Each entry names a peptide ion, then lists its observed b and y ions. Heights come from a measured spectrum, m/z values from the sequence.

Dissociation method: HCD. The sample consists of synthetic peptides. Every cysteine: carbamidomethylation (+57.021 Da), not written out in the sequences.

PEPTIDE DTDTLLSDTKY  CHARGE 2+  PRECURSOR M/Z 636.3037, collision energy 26
182.081 ... 100 y1
217.082 ... 42 b2
310.176 ... 15 y2
332.109 ... 9 b3
411.224 ... 13 y3
433.157 ... 34 b4
526.251 ... 12 y4
613.283 ... 47 y5
659.325 ... 12 b6
726.367 ... 64 y6
839.451 ... 34 y7
940.499 ... 22 y8
962.431 ... 9 b9
1055.526 ... 27 y9

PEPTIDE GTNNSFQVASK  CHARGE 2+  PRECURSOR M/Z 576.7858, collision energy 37
147.113 ... 40 y1
159.076 ... 29 b2
234.145 ... 74 y2
273.119 ... 5 b3
305.182 ... 100 y3
387.162 ... 4 b4
404.250 ... 65 y4
474.194 ... 2 b5
532.309 ... 34 y5
621.263 ... 2 b6
679.377 ... 52 y6
766.409 ... 42 y7
880.452 ... 20 y8
994.495 ... 12 y9

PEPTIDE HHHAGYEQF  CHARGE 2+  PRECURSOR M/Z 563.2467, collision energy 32
166.086 ... 50 y1
270.625 ... 22 b5^2+
275.125 ... 65 b2
294.145 ... 22 y2
352.157 ... 33 b6^2+
412.184 ... 23 b3
416.678 ... 100 b7^2+
480.707 ... 76 b8^2+
483.221 ... 30 b4
540.243 ... 29 b5
703.306 ... 48 b6
832.349 ... 80 b7
851.368 ... 10 y7
960.407 ... 10 b8
988.427 ... 11 y8

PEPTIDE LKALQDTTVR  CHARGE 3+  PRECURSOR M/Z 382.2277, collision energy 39
175.119 ... 100 y1
242.186 ... 18 b2
274.187 ... 29 y2
313.223 ... 16 b3
375.235 ... 60 y3
476.283 ... 43 y4
591.310 ... 17 y5
719.368 ... 6 y6

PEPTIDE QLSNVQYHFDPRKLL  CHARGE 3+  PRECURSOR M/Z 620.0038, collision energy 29
132.102 ... 7 y1
187.144 ... 1 y3^2+
242.150 ... 9 b2
245.186 ... 2 y2
313.721 ... 49 y5^2+
329.182 ... 2 b3
444.769 ... 2 y7^2+
513.298 ... 12 y8^2+
594.830 ... 17 y9^2+
626.435 ... 100 y5
658.859 ... 17 y10^2+
708.393 ... 20 y11^2+
741.462 ... 4 y6
765.415 ... 15 y12^2+
808.931 ... 62 y13^2+
865.473 ... 6 y14^2+
888.530 ... 10 y7
1025.589 ... 8 y8
1188.652 ... 3 y9

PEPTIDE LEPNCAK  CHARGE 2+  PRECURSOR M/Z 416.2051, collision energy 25
147.113 ... 11 y1
243.134 ... 43 b2
295.142 ... 43 y5^2+
492.223 ... 3 y4
589.276 ... 100 y5
718.319 ... 3 y6